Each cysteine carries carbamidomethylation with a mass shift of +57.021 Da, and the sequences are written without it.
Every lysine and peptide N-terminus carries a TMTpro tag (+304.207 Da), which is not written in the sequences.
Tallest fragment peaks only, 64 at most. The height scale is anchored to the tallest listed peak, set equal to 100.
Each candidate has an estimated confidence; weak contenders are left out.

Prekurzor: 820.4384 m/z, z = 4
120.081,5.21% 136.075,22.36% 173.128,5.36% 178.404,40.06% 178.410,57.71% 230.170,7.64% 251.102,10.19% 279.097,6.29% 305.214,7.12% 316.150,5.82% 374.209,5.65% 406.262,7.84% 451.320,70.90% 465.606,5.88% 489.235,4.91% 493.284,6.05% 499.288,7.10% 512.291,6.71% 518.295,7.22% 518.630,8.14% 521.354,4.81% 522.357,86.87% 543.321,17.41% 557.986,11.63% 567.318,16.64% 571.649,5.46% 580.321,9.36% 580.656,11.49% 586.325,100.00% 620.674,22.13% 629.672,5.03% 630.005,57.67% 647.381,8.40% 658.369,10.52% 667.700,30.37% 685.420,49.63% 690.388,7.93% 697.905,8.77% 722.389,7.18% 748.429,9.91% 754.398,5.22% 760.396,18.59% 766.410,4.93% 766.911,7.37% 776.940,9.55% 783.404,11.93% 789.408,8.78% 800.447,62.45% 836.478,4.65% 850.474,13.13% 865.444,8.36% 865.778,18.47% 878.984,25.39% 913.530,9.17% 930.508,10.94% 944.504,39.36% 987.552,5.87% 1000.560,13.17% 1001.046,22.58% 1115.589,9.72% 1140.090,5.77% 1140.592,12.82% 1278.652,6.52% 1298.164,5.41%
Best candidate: THFGGGKTTGFGMIYDSLDYAK
Confidence: 99%
Modifications: only the fixed ones
Chemical formula: C131[13C]21H231N29[15N]6O42S
Intensity explained: 76%
Backbone bonds with an ion: 19 of 21
Protein's organism: Homo sapiens
Measured neutral mass: 3277.724 Da
Interpreted peaks: 120.081 is imm(F), 136.075 is imm(Y), 251.102 is internal YD-CO, 279.097 is internal YD, 305.214 is cleaved tag, 316.150 is internal DSL, 374.209 is b_4(2+), 406.262 is b_1, 451.320 is y_1, 465.606 is b_8(3+), 499.288 is b_9(3+), 518.295 is b_10(3+), 518.630 is b_10(3+) 13C, 522.357 is y_2, 543.321 is b_2, 567.318 is b_11(3+), 586.325 is b_12(3+), 630.005 is b_13(3+), 647.381 is b_7(2+), 667.700 is b_14(3+), 685.420 is y_3, 690.388 is b_3, 697.905 is b_8(2+), 748.429 is b_9(2+), 760.396 is b_16(3+), 776.940 is b_10(2+), 789.408 is b_17(3+), 800.447 is y_4, 850.474 is b_11(2+), 865.444 is b_19(3+), 865.778 is b_19(3+) 13C, 878.984 is b_12(2+), 913.530 is y_5, 944.504 is b_13(2+), 1000.560 is y_6, 1001.046 is b_14(2+), 1115.589 is y_7, 1140.090 is b_16(2+), 1140.592 is b_16(2+) 13C, 1278.652 is y_8

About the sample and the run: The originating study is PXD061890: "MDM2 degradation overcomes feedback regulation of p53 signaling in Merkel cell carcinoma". Sample species: Homo sapiens. Cleaved with trypsin. The instrument was Orbitrap Fusion Lumos, and the fragmentation method was HCD.